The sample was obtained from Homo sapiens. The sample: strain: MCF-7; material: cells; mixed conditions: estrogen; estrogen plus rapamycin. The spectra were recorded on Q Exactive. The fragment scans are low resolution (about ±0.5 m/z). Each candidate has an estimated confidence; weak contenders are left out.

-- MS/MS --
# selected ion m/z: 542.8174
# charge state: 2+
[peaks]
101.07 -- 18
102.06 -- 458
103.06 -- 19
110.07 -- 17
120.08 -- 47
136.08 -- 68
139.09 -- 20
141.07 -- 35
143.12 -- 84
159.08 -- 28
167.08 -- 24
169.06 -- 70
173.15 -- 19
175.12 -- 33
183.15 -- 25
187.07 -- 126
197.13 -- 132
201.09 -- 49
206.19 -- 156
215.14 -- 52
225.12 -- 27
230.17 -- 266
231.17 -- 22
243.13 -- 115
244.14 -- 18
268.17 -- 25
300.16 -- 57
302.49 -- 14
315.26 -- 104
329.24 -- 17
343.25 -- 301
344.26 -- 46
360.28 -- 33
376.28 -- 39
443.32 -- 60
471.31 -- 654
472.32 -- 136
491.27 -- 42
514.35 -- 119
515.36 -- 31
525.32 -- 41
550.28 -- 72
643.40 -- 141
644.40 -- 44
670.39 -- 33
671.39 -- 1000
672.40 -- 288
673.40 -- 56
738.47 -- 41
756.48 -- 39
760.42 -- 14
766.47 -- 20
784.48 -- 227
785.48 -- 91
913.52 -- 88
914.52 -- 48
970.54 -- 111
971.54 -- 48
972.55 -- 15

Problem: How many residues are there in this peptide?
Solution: The peptide has 8 residues.

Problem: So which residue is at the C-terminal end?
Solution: Proline, i.e. P.

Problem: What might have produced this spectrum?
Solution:
1. [TMT6plex]-LAEARQAP [90%]

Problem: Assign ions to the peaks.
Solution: 187.07 [y(2)] | 471.31 [y(4)] | 671.39 [y(6)] | 343.25 [b(1)] | 169.06 [y(2)-H2O] | 315.26 [a(1) or y(3)] | 472.32 [y(4) isotope] | 672.40 [y(6) isotope]